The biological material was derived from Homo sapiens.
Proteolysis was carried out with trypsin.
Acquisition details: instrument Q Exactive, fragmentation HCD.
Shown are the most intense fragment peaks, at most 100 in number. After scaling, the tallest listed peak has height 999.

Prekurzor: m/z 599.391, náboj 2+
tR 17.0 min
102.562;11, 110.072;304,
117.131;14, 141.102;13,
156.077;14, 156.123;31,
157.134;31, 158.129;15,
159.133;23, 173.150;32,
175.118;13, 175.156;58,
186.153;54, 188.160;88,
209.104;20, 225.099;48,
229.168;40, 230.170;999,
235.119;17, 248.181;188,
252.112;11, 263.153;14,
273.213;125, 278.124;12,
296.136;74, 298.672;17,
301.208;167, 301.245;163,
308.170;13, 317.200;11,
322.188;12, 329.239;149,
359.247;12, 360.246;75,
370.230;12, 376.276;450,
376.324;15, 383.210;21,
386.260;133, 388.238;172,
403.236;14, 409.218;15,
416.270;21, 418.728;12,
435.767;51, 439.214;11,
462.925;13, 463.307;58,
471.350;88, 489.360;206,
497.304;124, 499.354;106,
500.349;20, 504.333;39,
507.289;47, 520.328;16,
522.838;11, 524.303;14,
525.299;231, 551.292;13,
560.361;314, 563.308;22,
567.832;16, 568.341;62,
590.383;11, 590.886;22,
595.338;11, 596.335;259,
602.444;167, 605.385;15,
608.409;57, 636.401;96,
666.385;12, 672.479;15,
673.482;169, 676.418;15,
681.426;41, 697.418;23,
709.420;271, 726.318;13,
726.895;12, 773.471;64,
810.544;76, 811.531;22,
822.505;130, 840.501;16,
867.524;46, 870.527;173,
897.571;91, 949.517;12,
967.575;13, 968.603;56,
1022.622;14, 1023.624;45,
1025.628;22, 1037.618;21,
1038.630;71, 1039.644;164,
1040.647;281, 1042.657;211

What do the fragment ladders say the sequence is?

Precursor m/z = 599.391, charge = 2+, neutral mass = 1196.767 Da.

y ladder as read from the C-terminus, with water plus a proton (19.018) as the base:
y1 376.276: +357.258 = K(+229.16)
y2 489.360: +113.084 = L/I
y3 602.444: +113.084 = L/I
y4 673.482: +71.038 = A
y5 810.544: +137.062 = H
y6 897.571: +87.027 = S
From: last y ion; to: whole peptide (MH+); difference: 300.20 = A with the terminal +229.16

b series, N-terminal residue first, counted from a proton (1.007):
b1 301.208: +300.201 = A with the terminal +229.16
b2 388.238: +87.030 = S
b3 525.299: +137.061 = H
b4 596.335: +71.036 = A
b5 709.420: +113.085 = L/I
b6 822.505: +113.085 = L/I
Between the last b ion and the whole peptide (MH+ - H2O): 357.26 = K(+229.16)

Peptide match [TMT6plex]-ASHALIK[TMT6plex]; calc. mass 1196.765 Da. The masses do not tell L from I, so that choice is not read from the ladders.

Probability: 0.99
Peak annotations: 376.276 [y1]; 489.360 [y2]; 602.444 [y3]; 673.482 [y4]; 810.544 [y5]; 897.571 [y6]; 301.208 [b1]; 388.238 [b2]; 525.299 [b3]; 596.335 [b4]; 298.672 [b4++]; 709.420 [b5]; 822.505 [b6]; 359.247 [y1-NH3]; 471.350 [y2-H2O]; 370.230 [b2-H2O]; 507.289 [b3-H2O]; 273.213 [a1]; 360.246 [a2]; 497.304 [a3]; 568.341 [a4]; 681.426 [a5]; 590.383 [parent-H2O++]; 278.124 [SHA-H2O internal]; 296.136 [SHA internal]; 322.188 [HAL internal]; 409.218 [SHAL internal]; 110.072 [imm. H]; 230.170 [cleaved tag]